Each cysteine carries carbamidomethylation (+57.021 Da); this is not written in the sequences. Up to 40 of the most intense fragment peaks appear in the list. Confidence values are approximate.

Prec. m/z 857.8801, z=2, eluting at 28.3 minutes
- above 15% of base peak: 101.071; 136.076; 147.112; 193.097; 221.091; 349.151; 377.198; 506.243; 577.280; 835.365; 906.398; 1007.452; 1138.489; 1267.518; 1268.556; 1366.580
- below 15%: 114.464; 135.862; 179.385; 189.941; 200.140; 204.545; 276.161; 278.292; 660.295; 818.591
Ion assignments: imm Q at 101.071; b3 at 349.151; b2 at 221.091; a2 at 193.097; y11 at 1267.518; imm Y at 136.076; y12 at 1366.580; b10 at 1138.489; y8 at 906.398; y9 at 1007.452; y5 at 577.280; y7 at 835.365; y4 at 506.243; y3 at 377.198; y1 at 147.112
Match: GYQVEMTAEEAETEK
How sure: 0.99
Modifications: none; Elemental formula: C71H111N17O30S; Calculated monoisotopic mass: 1713.7403 Da; Mass error: +3.1 ppm; Explained intensity: 79%; Cleavages seen: 10 of 14; Observed mass: 1713.746 Da; Residues whose order the peaks leave open: G1-Y2, E5-M6, T13-E14

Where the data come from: Proteins were subjected to digestion with trypsin. Tandem mass spectra were obtained on Q Exactive HF by means of HCD fragmentation.